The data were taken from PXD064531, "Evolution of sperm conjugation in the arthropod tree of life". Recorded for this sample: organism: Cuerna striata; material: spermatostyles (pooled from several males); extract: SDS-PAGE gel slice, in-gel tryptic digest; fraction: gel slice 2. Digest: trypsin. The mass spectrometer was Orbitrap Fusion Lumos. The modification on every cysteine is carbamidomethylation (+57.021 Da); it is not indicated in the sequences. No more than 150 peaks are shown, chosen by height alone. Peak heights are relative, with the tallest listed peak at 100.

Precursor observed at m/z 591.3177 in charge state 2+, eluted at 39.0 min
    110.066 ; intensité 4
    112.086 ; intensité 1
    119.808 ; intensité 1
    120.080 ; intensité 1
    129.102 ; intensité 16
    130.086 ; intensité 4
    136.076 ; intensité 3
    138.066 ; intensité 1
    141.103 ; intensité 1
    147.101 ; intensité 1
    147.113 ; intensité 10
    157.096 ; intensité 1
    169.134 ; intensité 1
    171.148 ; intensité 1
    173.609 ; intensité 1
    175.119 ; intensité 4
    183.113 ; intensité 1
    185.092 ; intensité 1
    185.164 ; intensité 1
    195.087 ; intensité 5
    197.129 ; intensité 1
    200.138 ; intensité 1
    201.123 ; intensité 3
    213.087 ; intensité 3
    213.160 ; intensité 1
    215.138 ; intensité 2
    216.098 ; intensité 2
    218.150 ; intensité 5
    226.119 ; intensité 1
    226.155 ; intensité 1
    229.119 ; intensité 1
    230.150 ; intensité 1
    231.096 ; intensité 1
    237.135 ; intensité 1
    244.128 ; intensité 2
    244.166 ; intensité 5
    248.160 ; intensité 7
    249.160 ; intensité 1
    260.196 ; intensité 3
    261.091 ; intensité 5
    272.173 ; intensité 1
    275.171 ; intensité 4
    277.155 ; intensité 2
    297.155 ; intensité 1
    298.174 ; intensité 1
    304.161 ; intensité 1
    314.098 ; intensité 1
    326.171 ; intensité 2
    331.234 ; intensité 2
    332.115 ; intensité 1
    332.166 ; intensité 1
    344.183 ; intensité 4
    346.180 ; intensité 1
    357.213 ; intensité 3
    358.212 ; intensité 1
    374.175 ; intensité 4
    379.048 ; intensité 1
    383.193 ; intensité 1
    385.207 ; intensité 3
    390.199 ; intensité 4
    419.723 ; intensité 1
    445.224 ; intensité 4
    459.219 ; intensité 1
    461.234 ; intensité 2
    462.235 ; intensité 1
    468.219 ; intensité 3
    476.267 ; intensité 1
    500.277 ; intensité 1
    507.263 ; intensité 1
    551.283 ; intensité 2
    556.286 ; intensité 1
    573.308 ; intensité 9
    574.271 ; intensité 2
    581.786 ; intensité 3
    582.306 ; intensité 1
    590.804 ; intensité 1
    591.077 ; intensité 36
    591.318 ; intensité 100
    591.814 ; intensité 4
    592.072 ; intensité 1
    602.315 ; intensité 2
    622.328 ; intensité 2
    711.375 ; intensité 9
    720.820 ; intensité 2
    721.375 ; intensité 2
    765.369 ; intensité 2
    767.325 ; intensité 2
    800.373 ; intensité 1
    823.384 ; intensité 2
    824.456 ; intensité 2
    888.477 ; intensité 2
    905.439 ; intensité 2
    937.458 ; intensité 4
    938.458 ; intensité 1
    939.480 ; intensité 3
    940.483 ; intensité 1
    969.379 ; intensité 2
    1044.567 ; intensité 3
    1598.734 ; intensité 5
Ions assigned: y1 147.113; y2 218.150; y3 275.171; y4 390.199; y5 461.234; y10 888.477; y12 1044.567; b2 195.087; b7 622.328; y1-H2O 129.102; y1-NH3 130.086; y2-H2O 200.138; y2-NH3 201.123; precursor-H2O^2 582.306; precursor^2 591.318; int SGA 216.098; int GVS-H2O 226.119; int GVS 244.128; y5 M+1 462.235
Call: HGVSGALVAN[+0.9840]GAK
Certainty: 0.99
Formula: C50H84N16O17
Monoisotopic mass: 1180.6200 Da
Precursor mass error: +0.7 ppm
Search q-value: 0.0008
Neutral mass: 1180.621 Da